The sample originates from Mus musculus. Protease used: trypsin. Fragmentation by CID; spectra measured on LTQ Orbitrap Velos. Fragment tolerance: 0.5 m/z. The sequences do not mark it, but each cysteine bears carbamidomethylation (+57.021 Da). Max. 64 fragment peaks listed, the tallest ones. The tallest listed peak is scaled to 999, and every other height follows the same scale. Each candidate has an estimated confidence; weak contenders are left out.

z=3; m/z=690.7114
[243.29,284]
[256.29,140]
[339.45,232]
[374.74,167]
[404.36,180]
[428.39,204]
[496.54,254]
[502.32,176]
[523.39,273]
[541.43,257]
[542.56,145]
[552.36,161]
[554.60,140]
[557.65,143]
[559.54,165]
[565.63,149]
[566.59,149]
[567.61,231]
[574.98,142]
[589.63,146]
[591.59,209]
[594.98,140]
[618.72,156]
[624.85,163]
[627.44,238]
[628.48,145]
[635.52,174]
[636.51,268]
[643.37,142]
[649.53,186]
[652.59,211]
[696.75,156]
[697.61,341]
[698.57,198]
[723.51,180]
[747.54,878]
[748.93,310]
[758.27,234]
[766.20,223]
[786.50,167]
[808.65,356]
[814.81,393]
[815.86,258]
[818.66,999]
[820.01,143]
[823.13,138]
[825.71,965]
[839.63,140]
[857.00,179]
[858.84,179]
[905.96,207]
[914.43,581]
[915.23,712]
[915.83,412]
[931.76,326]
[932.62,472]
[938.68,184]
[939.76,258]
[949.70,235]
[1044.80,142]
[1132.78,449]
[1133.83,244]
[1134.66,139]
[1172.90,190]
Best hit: LEAELAAHEPAIQGVLDTGK[+8.0142]
Confidence: firm
Calculated mass: 2069.0884 Da | Error: +11.6 ppm | Intensity explained: 27% | Bond coverage: 10 of 19
Interpreted peaks: 428.39 (y4), 541.43 (y5), 697.61 (y7), 825.71 (y8), 938.68 (y9), 618.72 (y12^2), 758.27 (y15^2), 814.81 (y16^2), 914.43 (y18^2), 243.29 (b2), 627.44 (b6), 1132.78 (b11), 1133.83 (b11 M+1)